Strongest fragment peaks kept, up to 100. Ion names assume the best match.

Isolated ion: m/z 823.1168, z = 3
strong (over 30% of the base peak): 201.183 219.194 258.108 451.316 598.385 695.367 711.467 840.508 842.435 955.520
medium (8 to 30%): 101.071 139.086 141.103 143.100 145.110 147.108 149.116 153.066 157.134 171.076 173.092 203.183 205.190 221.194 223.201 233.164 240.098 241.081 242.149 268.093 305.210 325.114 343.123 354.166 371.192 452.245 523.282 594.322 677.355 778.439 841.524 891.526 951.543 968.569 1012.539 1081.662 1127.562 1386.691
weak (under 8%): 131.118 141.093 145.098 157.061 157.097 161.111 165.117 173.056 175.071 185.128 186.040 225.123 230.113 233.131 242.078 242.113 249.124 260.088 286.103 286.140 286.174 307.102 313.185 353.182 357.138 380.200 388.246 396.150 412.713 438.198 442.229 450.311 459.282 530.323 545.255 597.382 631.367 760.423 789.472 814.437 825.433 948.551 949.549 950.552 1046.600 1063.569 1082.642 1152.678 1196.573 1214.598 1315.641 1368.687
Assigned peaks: y(1) +K(itraq8) = 451.32, y(2) +F = 598.39, y(3) +L = 711.47, y(4) +E = 840.51, y(5) +Q = 968.57, y(6) +I = 1081.66, y(7) +A = 1152.68, b(1) +(itraq8)-M(ox) = 452.25, b(2) +A = 523.28, b(3) +A = 594.32, b(4) +T = 695.37, b(5) +F = 842.44, b(6) +I = 955.52, b(7) +G = 1012.54, b(8) +N(deam) = 1127.56, b(9) +S = 1214.60, b(10) +T = 1315.64, b(11) +A = 1386.69, y(5)-H2O = 950.55, y(5)-NH3 = 951.54, b(2)-CH4SO = 459.28, b(3)-CH4SO = 530.32, b(4)-CH4SO = 631.37, b(4)-H2O = 677.36, b(5)-CH4SO = 778.44, b(6)-CH4SO = 891.53, b(8)-CH4SO = 1063.57, a(5) = 814.44, AT-CO internal = 145.10, AI-CO internal = 157.13, GN(deam) internal = 173.06, AT internal = 173.09, AI internal = 185.13, QE-CO internal = 230.11, QE-H2O internal = 240.10, GN(deam)S-H2O internal = 242.08, IQ internal = 242.15, TF internal = 249.12, QE internal = 258.11, GN(deam)S internal = 260.09, IGN(deam) internal = 286.14, TAI internal = 286.17, AIQ internal = 313.19, IQE-H2O internal = 353.18, IQE internal = 371.19, AIQE internal = 442.23, imm(Q) = 101.07, tag ion = 305.21
Peptide call: (itraq8)-M(ox)AATFIGN(deam)STAIQELFK(itraq8) - firm, 99%
Mods: an iTRAQ 8-plex tag on the N-terminus, oxidation on M1, deamidation on N8 and an iTRAQ 8-plex tag on K17 | Molecular formula: C97[13C]14H179N25[15N]2O33S | Monoisotopic mass: 2466.3290 Da | Precursor mass error: -0.2 ppm | Bonds covered: 16 of 16 | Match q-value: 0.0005 | Measured neutral mass: 2466.329 Da | Residues the ladder does not order: none

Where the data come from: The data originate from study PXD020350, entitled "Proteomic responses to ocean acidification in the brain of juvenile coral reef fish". Sample from Acanthochromis polyacanthus. Sample details: material: whole brain; time: juvenile, 5 weeks old; extract: protein, tryptic peptides, SCX fractionated; mixed channels: control and elevated CO2 (short-term, long-term, inter-generational) for sensitive and tolerant parental phenotypes. The digest was prepared with trypsin. Acquisition was done on Q Exactive HF.